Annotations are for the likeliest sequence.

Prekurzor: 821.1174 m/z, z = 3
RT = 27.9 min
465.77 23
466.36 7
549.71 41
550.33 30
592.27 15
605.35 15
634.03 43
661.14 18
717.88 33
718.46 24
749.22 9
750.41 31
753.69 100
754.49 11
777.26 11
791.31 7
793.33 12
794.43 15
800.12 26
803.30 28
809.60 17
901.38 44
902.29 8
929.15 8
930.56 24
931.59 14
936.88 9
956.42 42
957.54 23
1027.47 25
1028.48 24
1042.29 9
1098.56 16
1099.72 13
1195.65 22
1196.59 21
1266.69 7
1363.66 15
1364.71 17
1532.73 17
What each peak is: y3 +QTK(tmt) (605.35), y6 +PEV (930.56), y6^2+ (465.77), y8 +PA (1098.56), y8^2+ (549.71), y10 +PA (1266.69), y10^2+ (634.03), y12^2+ +PA (717.88), y13^2+ +A (753.69), y14^2+ +V (803.30), y16^2+ +PV (901.38), y17^2+ +A (936.88), b10 (956.42), b11 +A (1027.47), b13 +PA (1195.65), b15 +PA (1363.66), b20^2+ (929.15), y14-17^2+ or y14-18^2+ (794.43), y6 isotope (931.59), b10 isotope (957.54), y8 isotope (1099.72)
Ranking:
- FGQGEAAPVVAPAPAPAPEVQTK(tmt) (0.90)
Formula: C109[13C]4H178N27[15N]O33 | Calculated mass: 2460.3216 Da | Precursor error: +3.6 ppm | Bonds covered: 9 of 22 | Organism: Escherichia coli

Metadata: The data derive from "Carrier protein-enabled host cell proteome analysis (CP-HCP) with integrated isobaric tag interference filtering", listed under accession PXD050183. The specimen is from Escherichia coli. Experimental condition: strain: DH5-alpha; material: cell lysate digest; medium: LB broth. Enzyme used for proteolysis: trypsin. Instrument = Orbitrap Fusion; fragmentation = CID. Fragment masses are of low resolution, good to about 0.5 m/z.